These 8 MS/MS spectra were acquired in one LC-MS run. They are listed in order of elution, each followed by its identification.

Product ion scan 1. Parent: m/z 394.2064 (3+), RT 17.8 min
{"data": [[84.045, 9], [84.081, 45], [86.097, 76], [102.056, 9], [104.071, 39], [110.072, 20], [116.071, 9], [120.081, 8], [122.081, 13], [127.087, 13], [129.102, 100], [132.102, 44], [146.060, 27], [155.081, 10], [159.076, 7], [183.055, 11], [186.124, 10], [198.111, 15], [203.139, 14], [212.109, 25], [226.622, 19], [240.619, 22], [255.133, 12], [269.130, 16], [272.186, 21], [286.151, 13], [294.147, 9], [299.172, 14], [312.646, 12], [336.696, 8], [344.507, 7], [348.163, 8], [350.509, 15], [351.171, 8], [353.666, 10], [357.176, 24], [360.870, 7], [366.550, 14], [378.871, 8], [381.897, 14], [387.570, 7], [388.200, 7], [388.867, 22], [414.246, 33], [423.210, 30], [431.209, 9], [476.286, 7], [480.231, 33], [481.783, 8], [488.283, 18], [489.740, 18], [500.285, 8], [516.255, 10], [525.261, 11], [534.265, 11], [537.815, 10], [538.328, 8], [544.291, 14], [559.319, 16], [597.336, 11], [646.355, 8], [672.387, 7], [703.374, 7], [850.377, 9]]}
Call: REHGPESGKAL
Conf.: 99%
Share of listed intensity explained: 37% | Source protein: Zinc finger and SCAN domain-containing protein 25 (ZSCAN25, Q6NSZ9) | Taxon: Homo sapiens | Neutral mass: 1179.597 Da
Matched peaks:
| m/z | ion |
|---|---|
| 84.045 | immonium E-H2O |
| 84.081 | immonium K-NH3 |
| 86.097 | immonium L/I |
| 102.056 | immonium E |
| 110.072 | immonium H |
| 132.102 | y1 |
| 203.139 | y2 |
| 212.109 | b3++ |
| 240.619 | b4++ |
| 286.151 | b2 |
| 353.666 | b6++ |
| 388.200 | parent-H2O+++ |
| 423.210 | b3 |
| 480.231 | b4 |
| 489.740 | b9++ |
| 516.255 | b10-H2O++ |
| 525.261 | b10++ |
| 850.377 | b8 |
Probably mixed in: GERHGSAAERL [z=3] - y4 488.283, y5 559.319, y6 646.355, y7 703.374

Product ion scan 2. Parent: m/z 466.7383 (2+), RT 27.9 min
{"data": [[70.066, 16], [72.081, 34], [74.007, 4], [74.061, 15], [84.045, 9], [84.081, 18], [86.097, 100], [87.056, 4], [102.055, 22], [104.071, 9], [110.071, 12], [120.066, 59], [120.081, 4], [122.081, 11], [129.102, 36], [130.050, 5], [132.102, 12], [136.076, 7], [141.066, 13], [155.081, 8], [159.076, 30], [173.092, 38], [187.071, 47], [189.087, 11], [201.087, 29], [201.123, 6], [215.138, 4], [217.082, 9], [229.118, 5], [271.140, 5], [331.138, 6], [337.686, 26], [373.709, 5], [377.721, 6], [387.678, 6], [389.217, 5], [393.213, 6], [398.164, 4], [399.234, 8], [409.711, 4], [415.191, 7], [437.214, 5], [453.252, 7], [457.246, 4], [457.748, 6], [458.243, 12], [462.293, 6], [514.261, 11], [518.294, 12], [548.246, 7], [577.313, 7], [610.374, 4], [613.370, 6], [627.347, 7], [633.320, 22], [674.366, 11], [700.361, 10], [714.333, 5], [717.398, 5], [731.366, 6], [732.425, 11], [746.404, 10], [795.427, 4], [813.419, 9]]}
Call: GEIDGNKVT
Conf.: 99%
Share of listed intensity explained: 49% | Source protein: Nucleolin (NCL, P19338) | Taxon: Homo sapiens | Neutral mass: 931.462 Da
Matched peaks:
| m/z | ion |
|---|---|
| 72.081 | immonium V |
| 74.061 | immonium T |
| 84.045 | immonium E-H2O |
| 84.081 | immonium K-NH3 |
| 86.097 | immonium L/I |
| 87.056 | immonium N |
| 102.055 | y1-H2O |
| 120.066 | y1 |
| 159.076 | a2 |
| 187.071 | b2 |
| 201.123 | y2-H2O |
| 229.118 | internal ID |
| 373.709 | y7++ |
| 399.234 | internal GNKV |
| 415.191 | internal DGNK |
| 518.294 | y5 |
| 633.320 | y6 |
| 746.404 | y7 |

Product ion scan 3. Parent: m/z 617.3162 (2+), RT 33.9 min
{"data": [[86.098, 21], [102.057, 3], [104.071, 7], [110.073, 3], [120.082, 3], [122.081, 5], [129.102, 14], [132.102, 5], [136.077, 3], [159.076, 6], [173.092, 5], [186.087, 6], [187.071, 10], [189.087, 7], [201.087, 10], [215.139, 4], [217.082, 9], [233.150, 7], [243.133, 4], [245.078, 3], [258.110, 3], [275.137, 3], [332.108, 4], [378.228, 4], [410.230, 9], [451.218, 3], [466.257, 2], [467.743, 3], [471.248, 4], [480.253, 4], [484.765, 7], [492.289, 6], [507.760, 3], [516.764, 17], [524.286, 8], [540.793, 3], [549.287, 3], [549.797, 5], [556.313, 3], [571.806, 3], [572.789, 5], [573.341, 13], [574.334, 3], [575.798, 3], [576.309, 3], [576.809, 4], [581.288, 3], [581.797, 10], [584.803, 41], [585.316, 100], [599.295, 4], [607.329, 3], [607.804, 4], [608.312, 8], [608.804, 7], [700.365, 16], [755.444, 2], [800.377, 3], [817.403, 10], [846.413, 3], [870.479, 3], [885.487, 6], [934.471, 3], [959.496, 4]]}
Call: GELDM(ox)RKIGQA
Conf.: 99%
Share of listed intensity explained: 46% | Source protein: Pre-mRNA-processing factor 6 (PRPF6, O94906) | Taxon: Homo sapiens | Neutral mass: 1232.618 Da
Matched peaks:
| m/z | ion |
|---|---|
| 86.098 | immonium L/I |
| 102.057 | immonium E |
| 159.076 | a2 |
| 187.071 | b2 |
| 201.087 | y2-NH3 |
| 258.110 | y3-NH3 |
| 275.137 | y3 |
| 378.228 | y7-CH4SO++ |
| 410.230 | y7++ |
| 467.743 | y8++ |
| 471.248 | b8-H2O++ |
| 480.253 | b8++ |
| 492.289 | y9-CH4SO++ |
| 524.286 | y9++ |
| 572.789 | b10++ |
| 585.316 | parent-CH4SO++ |
| 608.312 | parent-H2O++ |
| 608.804 | parent-NH3++ |
| 846.413 | b7 |
| 870.479 | y8-CH4SO |
| 934.471 | y8 |
| 959.496 | b8 |

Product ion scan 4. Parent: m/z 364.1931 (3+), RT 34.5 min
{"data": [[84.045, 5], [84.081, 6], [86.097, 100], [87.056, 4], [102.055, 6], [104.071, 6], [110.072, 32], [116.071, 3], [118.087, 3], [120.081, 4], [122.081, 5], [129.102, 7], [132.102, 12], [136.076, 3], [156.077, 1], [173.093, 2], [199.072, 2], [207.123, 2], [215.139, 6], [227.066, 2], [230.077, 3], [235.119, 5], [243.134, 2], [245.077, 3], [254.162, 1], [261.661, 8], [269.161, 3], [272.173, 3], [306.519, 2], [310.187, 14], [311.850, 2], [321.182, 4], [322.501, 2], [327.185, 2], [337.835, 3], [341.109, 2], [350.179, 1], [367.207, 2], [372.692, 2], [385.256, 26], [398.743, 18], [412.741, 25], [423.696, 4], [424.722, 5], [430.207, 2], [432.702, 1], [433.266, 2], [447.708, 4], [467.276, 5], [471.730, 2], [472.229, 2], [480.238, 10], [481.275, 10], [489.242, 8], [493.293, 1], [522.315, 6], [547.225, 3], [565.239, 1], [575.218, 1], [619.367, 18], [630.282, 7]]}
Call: IEDNPHPRL
Conf.: 99%
Share of listed intensity explained: 65% | Source protein: WD repeat-containing protein 35 (WDR35, Q9P2L0) | Taxon: Homo sapiens | Neutral mass: 1089.557 Da
Matched peaks:
| m/z | ion |
|---|---|
| 84.045 | immonium E-H2O |
| 86.097 | immonium L/I |
| 87.056 | immonium N |
| 102.055 | immonium E |
| 110.072 | immonium H |
| 132.102 | y1 |
| 207.123 | internal PH-CO |
| 215.139 | a2 |
| 227.066 | internal ED-H2O |
| 230.077 | internal DN |
| 235.119 | internal PH |
| 243.134 | b2 |
| 245.077 | internal ED |
| 254.162 | internal PR |
| 261.661 | y4++ |
| 310.187 | y5++ |
| 367.207 | y6++ |
| 385.256 | y3 |
| 424.722 | y7++ |
| 471.730 | b8-NH3++ |
| 472.229 | b8-NH3++ 13C |
| 480.238 | b8++ |
| 489.242 | y8++ |
| 522.315 | y4 |
| 619.367 | y5 |

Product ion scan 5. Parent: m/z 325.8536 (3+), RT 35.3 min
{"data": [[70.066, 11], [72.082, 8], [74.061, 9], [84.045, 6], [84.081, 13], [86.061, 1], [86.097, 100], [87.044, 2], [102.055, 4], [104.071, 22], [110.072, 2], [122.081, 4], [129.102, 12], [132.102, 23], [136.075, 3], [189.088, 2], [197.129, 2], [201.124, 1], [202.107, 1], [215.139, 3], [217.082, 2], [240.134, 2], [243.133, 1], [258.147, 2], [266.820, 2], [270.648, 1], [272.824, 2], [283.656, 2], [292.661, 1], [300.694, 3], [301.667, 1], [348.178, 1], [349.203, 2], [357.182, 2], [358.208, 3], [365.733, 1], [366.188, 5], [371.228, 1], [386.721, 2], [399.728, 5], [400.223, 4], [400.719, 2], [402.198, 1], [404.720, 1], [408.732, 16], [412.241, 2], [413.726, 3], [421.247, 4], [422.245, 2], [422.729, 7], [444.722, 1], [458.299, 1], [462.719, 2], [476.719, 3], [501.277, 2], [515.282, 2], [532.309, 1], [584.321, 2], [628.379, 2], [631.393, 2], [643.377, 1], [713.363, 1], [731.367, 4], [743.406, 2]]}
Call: TDRKTELL
Conf.: 95%
Share of listed intensity explained: 56% | Source protein: Outer kinetochore KNL1 complex subunit KNL1 (KNL1, Q8NG31) | Taxon: Homo sapiens | Neutral mass: 974.539 Da
Matched peaks:
| m/z | ion |
|---|---|
| 74.061 | a1 |
| 84.045 | immonium E-H2O |
| 84.081 | immonium K-NH3 |
| 86.097 | immonium L/I |
| 102.055 | immonium E |
| 132.102 | y1 |
| 189.088 | a2 |
| 215.139 | internal EL-CO |
| 217.082 | b2 |
| 243.133 | internal EL |
| 292.661 | b5-H2O++ |
| 301.667 | b5++ |
| 357.182 | b6-H2O++ |
| 366.188 | b6++ |
| 413.726 | b7-H2O++ |
| 422.729 | b7++ |
| 501.277 | b4 |
| 584.321 | b5-H2O |
| 713.363 | b6-H2O |
| 731.367 | b6 |

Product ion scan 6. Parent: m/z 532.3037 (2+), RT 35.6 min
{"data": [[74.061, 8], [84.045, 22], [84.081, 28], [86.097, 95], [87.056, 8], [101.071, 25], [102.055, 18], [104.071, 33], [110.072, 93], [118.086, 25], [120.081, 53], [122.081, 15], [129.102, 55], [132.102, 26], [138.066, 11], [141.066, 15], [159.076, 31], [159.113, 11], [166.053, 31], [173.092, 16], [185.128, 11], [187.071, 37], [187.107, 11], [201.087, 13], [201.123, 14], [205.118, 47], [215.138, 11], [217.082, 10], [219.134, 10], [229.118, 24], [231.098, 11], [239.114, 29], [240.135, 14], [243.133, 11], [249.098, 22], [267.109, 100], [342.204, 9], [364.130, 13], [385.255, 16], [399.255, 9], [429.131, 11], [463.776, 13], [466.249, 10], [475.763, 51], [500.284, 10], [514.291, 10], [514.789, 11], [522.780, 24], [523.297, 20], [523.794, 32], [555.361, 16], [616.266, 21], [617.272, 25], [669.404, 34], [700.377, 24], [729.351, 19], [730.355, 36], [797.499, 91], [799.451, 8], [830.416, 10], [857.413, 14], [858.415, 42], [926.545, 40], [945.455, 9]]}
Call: HEKNGLPRL
Conf.: 99%
Share of listed intensity explained: 44% | Source protein: Carbohydrate sulfotransferase 10 (CHST10, O43529) | Taxon: Homo sapiens | Neutral mass: 1062.593 Da
Matched peaks:
| m/z | ion |
|---|---|
| 84.045 | immonium E-H2O |
| 84.081 | immonium K-NH3 |
| 86.097 | immonium L/I |
| 87.056 | immonium N |
| 102.055 | immonium E |
| 110.072 | immonium H |
| 132.102 | y1 |
| 239.114 | a2 |
| 249.098 | b2-H2O |
| 267.109 | b2 |
| 385.255 | y3 |
| 399.255 | y7++ |
| 463.776 | y8++ |
| 523.297 | parent-H2O++ |
| 523.794 | parent-NH3++ |
| 555.361 | y5 |
| 669.404 | y6 |
| 797.499 | y7 |
| 926.545 | y8 |

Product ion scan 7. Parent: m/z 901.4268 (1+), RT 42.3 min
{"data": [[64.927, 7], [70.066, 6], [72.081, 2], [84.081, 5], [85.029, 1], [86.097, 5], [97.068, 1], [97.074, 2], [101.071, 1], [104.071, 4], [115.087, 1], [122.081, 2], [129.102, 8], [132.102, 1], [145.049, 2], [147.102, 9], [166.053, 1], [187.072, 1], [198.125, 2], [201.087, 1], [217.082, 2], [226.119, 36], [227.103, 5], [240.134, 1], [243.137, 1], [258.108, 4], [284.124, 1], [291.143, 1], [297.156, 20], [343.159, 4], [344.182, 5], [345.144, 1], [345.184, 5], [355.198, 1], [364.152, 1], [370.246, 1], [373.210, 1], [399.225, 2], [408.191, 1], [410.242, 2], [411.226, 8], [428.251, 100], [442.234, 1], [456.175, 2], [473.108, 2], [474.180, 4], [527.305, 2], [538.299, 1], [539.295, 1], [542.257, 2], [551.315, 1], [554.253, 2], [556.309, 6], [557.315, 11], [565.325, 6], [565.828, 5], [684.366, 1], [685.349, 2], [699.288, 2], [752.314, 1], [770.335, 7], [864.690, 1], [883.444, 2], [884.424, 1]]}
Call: SEEQQPAL
Conf.: 90%
Competing matches: SEEQPQAL, 5%
The peaks leave doubt about the order of one residue pair.
Share of listed intensity explained: 63% | Source protein: ATP-binding cassette sub-family F member 1 (ABCF1, Q8NE71) | Taxon: Homo sapiens | Neutral mass: 900.420 Da
Matched peaks for the first candidate:
| m/z | ion |
|---|---|
| 70.066 | immonium P |
| 86.097 | immonium L/I |
| 101.071 | immonium Q |
| 132.102 | y1 |
| 198.125 | internal QP-CO |
| 217.082 | b2 |
| 226.119 | internal QP |
| 258.108 | internal EQ |
| 297.156 | internal QPA |
| 410.242 | y4-H2O |
| 411.226 | y4-NH3 |
| 428.251 | y4 |
| 456.175 | b4-H2O |
| 474.180 | b4 |
| 556.309 | y5 |
| 685.349 | y6 |
| 699.288 | b6 |
| 752.314 | b7-H2O |
| 770.335 | b7 |

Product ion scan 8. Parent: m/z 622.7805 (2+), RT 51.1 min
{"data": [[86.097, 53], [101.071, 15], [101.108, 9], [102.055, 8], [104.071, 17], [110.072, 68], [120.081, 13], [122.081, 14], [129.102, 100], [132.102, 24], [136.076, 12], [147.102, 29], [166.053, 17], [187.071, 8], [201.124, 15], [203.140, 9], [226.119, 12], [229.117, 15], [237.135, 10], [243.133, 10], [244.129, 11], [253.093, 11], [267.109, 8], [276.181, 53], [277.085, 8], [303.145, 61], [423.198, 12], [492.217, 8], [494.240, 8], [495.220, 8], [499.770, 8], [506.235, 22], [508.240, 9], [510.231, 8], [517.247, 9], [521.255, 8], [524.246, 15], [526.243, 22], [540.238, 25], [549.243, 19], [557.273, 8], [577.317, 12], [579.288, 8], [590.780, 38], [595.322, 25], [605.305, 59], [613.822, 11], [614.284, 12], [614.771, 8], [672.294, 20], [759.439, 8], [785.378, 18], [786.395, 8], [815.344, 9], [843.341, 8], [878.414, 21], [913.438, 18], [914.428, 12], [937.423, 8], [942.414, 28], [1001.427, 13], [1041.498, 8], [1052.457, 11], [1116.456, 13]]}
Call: KDWEM(ox)HVHF
Conf.: 99%
Share of listed intensity explained: 31% | Source protein: Vesicular integral-membrane protein VIP36 (LMAN2, Q12907) | Taxon: Homo sapiens | Neutral mass: 1243.546 Da
Matched peaks:
| m/z | ion |
|---|---|
| 101.108 | a1 |
| 102.055 | immonium E |
| 110.072 | immonium H |
| 120.081 | immonium F |
| 226.119 | b2-H2O |
| 244.129 | b2 |
| 303.145 | y2 |
| 492.217 | y7-H2O++ |
| 540.238 | b8++ |
| 590.780 | parent-CH4SO++ |
| 815.344 | y6 |
| 843.341 | b6 |
| 878.414 | b7-CH4SO |
| 937.423 | y7-CH4SO |
| 942.414 | b7 |
| 1001.427 | y7 |
| 1052.457 | y8-CH4SO |
| 1116.456 | y8 |

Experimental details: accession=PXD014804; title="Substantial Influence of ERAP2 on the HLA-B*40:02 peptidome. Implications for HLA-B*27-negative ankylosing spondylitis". Organism: Homo sapiens. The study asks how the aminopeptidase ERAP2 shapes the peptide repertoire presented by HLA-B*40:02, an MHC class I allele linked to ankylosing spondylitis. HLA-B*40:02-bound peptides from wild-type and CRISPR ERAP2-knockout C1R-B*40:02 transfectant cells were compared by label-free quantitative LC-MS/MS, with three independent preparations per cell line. No protease digestion was performed before the peptides were measured. The mass spectrometer used was Q Exactive, with HCD as the fragmentation method.